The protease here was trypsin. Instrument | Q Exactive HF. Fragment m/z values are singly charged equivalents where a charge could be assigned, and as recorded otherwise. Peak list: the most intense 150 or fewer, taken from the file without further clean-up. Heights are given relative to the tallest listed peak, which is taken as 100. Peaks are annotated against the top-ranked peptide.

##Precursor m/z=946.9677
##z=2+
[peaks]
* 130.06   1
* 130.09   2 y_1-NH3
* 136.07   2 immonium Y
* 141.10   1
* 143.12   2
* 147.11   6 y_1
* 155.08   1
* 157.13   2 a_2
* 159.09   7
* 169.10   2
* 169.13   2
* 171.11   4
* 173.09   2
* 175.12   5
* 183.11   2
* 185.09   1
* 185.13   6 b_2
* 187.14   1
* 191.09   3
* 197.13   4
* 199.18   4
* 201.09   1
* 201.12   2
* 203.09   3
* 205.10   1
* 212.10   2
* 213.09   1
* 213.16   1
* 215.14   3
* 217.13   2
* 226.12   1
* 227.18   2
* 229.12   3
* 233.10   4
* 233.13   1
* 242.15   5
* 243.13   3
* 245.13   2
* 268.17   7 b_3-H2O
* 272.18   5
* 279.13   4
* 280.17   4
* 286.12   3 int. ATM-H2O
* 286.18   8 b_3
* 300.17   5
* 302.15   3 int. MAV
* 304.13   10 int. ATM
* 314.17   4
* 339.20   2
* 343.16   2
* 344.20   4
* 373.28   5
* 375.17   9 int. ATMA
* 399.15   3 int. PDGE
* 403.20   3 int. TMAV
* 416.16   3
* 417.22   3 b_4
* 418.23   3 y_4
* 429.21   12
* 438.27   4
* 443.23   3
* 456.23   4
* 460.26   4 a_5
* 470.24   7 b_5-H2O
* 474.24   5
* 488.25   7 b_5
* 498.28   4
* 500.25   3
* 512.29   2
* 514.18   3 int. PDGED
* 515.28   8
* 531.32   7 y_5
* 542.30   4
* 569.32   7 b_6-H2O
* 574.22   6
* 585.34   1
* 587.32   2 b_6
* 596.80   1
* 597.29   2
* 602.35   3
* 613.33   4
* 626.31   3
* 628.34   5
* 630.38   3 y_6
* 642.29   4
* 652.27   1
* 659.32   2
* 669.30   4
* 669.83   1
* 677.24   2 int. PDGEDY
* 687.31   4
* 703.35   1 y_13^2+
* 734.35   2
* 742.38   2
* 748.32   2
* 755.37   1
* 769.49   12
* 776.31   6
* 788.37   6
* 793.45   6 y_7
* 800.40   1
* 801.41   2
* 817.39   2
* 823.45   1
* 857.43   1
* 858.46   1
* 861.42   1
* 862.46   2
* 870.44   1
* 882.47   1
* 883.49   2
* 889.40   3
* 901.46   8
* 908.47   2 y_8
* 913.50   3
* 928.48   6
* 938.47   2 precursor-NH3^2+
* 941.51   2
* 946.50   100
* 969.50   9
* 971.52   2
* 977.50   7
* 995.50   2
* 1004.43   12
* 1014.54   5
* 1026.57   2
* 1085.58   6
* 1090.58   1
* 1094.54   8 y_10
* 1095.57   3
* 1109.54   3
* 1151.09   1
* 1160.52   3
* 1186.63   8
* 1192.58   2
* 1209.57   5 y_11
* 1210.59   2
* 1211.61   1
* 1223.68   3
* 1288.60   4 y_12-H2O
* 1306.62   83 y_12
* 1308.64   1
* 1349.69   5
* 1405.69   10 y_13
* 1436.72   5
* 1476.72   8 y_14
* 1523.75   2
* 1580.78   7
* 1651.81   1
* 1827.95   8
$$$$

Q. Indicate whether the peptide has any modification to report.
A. No modification to report.

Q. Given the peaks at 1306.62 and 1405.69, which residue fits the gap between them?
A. The distance between the peaks is 99.07, which fits the residue mass of valine (V), 99.07.

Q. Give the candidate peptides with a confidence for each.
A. LATMAVPDGEDYVLDGVK, near certain

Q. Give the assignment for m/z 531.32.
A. m/z 531.32 is due to y_5, that is, the last 5 residues (LDGVK), charge 1+.

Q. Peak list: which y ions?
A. y1, y4, y5, y6, y7, y8, y10, y11, y12, y13 and y14.

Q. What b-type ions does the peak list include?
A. b2, b3, b4, b5 and b6.